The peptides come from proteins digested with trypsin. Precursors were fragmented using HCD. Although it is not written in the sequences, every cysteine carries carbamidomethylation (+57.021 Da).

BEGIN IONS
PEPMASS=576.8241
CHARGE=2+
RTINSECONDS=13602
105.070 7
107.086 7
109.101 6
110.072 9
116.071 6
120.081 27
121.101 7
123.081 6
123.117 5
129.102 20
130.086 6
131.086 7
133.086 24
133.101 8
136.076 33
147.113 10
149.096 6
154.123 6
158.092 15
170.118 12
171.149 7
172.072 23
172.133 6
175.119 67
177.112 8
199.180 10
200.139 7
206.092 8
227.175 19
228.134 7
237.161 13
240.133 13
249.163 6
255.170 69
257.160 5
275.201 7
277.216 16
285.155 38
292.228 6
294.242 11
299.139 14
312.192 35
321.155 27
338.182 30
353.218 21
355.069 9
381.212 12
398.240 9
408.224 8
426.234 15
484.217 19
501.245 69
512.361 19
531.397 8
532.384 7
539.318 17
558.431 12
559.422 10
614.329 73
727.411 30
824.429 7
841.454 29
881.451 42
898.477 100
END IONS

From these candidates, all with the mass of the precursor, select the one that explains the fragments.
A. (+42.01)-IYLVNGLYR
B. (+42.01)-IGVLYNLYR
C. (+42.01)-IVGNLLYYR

C, that is, (+42.01)-IVGNLLYYR. The matched b and y ions number 2 for A, 4 for B and 11 for C.

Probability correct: 99%
Peak identities:
| m/z | ion |
|---|---|
| 136.076 | imm. Y |
| 158.092 | y1-17 |
| 172.072 | internal GN |
| 175.119 | y1 |
| 200.139 | internal NL-28 |
| 227.175 | a2 |
| 228.134 | internal NL |
| 237.161 | b2-18 |
| 255.170 | b2 |
| 285.155 | internal GNL |
| 312.192 | b3 |
| 321.155 | y2-17 |
| 338.182 | y2 |
| 398.240 | a4 |
| 408.224 | b4-18 |
| 426.234 | b4 |
| 484.217 | y3-17 |
| 501.245 | y3 |
| 539.318 | b5 |
| 614.329 | y4 |
| 727.411 | y5 |
| 824.429 | y6-17 |
| 841.454 | y6 |
| 881.451 | y7-17 |
| 898.477 | y7 |